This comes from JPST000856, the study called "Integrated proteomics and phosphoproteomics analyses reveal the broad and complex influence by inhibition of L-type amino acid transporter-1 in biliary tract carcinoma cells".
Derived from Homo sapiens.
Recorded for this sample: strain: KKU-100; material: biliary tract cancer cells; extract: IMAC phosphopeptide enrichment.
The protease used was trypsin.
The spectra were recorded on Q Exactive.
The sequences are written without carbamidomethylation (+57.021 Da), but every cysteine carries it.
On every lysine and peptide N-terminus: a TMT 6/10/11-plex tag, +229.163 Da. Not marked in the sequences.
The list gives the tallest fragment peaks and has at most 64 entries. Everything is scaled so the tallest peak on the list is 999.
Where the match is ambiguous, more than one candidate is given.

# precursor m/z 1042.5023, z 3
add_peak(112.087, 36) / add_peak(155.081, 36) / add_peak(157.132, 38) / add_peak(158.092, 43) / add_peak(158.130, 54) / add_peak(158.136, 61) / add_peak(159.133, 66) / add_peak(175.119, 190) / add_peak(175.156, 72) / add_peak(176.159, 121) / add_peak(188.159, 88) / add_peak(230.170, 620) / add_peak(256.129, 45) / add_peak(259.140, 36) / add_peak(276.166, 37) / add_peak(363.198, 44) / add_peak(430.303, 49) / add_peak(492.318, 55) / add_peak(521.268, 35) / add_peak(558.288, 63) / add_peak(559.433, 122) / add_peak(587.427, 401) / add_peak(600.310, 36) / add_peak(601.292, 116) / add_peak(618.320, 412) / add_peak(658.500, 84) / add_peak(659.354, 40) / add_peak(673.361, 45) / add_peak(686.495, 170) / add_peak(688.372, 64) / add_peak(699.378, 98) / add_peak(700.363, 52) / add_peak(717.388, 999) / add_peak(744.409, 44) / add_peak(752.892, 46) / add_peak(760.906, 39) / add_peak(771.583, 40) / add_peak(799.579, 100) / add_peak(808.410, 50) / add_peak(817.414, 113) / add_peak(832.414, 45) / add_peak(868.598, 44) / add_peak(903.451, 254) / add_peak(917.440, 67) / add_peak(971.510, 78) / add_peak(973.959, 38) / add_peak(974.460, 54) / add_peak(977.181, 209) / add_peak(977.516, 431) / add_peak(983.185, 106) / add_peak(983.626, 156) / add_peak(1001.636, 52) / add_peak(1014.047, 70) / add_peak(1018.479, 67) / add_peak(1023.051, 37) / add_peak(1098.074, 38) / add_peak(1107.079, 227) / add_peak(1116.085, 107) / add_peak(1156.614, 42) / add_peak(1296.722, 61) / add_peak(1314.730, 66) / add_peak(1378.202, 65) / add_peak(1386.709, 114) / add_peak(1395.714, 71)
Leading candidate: KVLS(ph)DS(ph)EDEEKDADVPGTSTR (firm)
Modifications: phosphorylation on S4 and phosphorylation on S6; Chemical formula: C116[13C]12H214N29[15N]3O53P2; Monoisotopic mass: 3124.4823 Da; Explained intensity: 65%; Source protein: PH-interacting protein (PHIP, Q8WWQ0); Residues: 1278-1298
Ion assignments: 175.119 -> y1+, 276.166 -> y2+, 363.198 -> y3+, 521.268 -> y5+, 618.320 -> y6+, 717.388 -> y7+, 832.414 -> y8+, 903.451 -> y9+, 1018.479 -> y10+, 688.372 -> y11++, 752.892 -> y12++, 817.414 -> y13++, 587.427 -> b1+, 686.495 -> b2+, 799.579 -> b3+, 158.092 -> y1-NH3+, 259.140 -> y2-NH3+, 600.310 -> y6-H2O+, 601.292 -> y6-NH3+, 699.378 -> y7-H2O+, 700.363 -> y7-NH3+, 808.410 -> y13-H2O++, 973.959 -> y16-H3PO4++, 868.598 -> b4-H3PO4+, 983.626 -> b5-H3PO4+, 492.318 -> b5-H3PO4++, 559.433 -> a1+, 658.500 -> a2+, 771.583 -> a3+, 155.081 -> internal-PG, 256.129 -> internal-PGT, 659.354 -> internal-KDAD, 112.087 -> imm. R-NH3, 230.170 -> tag ion, 974.460 -> y16-H3PO4++ isotope